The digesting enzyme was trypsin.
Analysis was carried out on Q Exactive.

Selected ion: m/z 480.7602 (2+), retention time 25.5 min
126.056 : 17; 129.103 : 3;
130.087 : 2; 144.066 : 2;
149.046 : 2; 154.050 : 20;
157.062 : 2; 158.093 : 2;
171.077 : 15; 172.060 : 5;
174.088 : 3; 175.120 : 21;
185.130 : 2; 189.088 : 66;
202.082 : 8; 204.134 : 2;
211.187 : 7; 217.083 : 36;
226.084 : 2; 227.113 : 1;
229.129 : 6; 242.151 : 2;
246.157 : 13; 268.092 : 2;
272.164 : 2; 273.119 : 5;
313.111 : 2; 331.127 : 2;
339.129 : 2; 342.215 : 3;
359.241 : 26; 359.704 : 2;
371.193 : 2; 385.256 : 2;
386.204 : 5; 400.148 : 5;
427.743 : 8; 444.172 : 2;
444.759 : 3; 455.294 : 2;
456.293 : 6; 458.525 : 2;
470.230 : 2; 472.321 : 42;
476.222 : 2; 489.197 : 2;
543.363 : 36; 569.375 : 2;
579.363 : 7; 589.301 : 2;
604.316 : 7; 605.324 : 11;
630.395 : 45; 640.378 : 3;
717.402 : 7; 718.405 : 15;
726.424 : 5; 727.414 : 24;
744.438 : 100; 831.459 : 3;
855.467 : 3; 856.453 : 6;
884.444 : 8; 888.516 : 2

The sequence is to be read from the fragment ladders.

A precursor at m/z 480.7602 with charge 2+ means a neutral mass of 959.506 Da.

y fragments, read from the C-terminus, starting with one water and one proton (19.018):
y1 175.120: +156.102 = R
y2 246.157: +71.037 = A
y3 359.241: +113.084 = L/I
y4 472.321: +113.080 = L/I
y5 543.363: +71.042 = A
y6 630.395: +87.032 = S
y7 744.438: +114.043 = N
From the last y ion up to MH+: 216.08 = a mass that would fit D + T, or E + S

The b series is read from the N-terminus and starts from a proton (1.007):
b2 217.083: +216.076 = a mass that would fit D + T, or E + S
b3 331.127: +114.044 = N
b5 489.197: +158.070 = a mass that would fit A + S, or G + T

That gives <gap 216.076>NSALLAR; these steps do not settle the rest. L stands for leucine or isoleucine, which have the same mass.

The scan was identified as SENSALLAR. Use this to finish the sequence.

216.076 Da is SE, whose residues add up to 216.075.
Its calculated mass is 959.504 Da, and the precursor gives 959.506.

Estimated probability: 99%
Interpreted peaks: 158.093 y1-NH3, 174.088 int NS-CO, 175.120 y1, 185.130 int AL, 189.088 a2, 202.082 int NS, 217.083 b2, 229.129 y2-NH3, 246.157 y2, 273.119 int NSA, 331.127 b3, 342.215 y3-NH3, 359.241 y3, 386.204 int NSAL, 400.148 b4-H2O, 472.321 y4, 489.197 b5, 543.363 y5, 630.395 y6, 726.424 y7-H2O, 727.414 y7-NH3, 744.438 y7, 855.467 y8-H2O, 856.453 y8-NH3